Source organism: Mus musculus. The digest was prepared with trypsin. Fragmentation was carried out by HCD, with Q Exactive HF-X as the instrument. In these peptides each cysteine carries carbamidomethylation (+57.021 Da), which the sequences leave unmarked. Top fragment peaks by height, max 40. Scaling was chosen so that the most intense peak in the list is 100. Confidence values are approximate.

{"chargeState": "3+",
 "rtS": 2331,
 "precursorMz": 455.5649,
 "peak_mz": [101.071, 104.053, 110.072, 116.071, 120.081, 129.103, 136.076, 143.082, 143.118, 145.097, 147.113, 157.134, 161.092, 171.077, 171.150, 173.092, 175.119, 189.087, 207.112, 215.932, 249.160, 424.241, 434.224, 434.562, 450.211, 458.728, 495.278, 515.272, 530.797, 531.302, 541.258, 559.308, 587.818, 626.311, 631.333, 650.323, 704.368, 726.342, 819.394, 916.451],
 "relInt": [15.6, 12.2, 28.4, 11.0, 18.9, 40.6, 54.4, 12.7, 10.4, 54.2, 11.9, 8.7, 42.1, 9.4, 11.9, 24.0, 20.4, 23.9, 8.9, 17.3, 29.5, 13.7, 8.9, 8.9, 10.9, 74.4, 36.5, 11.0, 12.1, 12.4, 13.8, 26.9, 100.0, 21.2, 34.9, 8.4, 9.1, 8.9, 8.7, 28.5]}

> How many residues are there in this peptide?
12 amino acid residues.

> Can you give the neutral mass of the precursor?
1363.673 Da. Working: subtract the proton mass 1.00728 from the m/z, then multiply by 3.

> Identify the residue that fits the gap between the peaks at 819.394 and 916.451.
The peaks are 97.057 apart, matching proline (P) with residue mass 97.053.

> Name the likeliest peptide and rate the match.
TAYLPDNTEGRK
Assignment confidence: 99%

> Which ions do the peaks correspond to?
y1-H2O 129.103
Y immonium 136.076
a2 145.097
y1 147.113
b2 173.092
y8-NH3^2 450.211
y8^2 458.728
y9^2 515.272
y6 704.368
y7 819.394
y8 916.451

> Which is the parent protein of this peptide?
E3 ubiquitin-protein ligase DTX3L (Dtx3l, Q3UIR3), residues 669 to 680.

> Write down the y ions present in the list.
y1, y6, y7, y8 and y9.